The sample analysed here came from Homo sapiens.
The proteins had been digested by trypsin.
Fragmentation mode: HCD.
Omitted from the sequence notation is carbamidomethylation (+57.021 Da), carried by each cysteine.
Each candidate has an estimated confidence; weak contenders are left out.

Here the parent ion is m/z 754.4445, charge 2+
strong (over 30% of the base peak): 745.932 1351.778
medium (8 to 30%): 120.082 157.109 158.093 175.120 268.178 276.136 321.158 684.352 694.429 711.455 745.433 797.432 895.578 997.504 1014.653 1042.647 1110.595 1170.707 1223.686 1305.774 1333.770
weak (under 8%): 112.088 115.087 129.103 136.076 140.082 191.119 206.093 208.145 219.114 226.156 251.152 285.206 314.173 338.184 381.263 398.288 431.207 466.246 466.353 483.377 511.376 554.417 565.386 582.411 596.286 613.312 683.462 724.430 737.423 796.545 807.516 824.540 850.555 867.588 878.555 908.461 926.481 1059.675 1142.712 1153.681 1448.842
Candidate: RKLIAEIAFQYR
Confidence in the match: 99%
Modified residues: none | Molecular formula: C70H114N20O17 | Precursor error: +4.9 ppm | Explained intensity: 87% | Species: Homo sapiens | Order not fixed by the main ion series: none
Annotated peaks:
112.088: immonium R-17
120.082: immonium F
136.076: immonium Y
157.109: y1-18
158.093: y1-17
175.120: y1
191.119: int(AF-28)
219.114: int(AF)
268.178: b2-17
276.136: int(FQ)
285.206: b2
314.173: int(IAE)
321.158: y2-17
338.184: y2
381.263: b3-17
398.288: b3
466.246: y3
483.377: a4
511.376: b4
554.417: a5
565.386: b5-17
582.411: b5
596.286: y4-17
613.312: y4
683.462: a6
684.352: y5
694.429: b6-17
711.455: b6
745.433: precursor-18^2+
745.932: precursor-17^2+
796.545: a7
797.432: y6
807.516: b7-17
824.540: b7
867.588: a8
878.555: b8-17
895.578: b8
908.461: y7-18
926.481: y7
1014.653: a9
1042.647: b9
1110.595: y9
1142.712: a10
1153.681: b10-17
1170.707: b10
1223.686: y10
1305.774: a11
1333.770: b11
1351.778: y11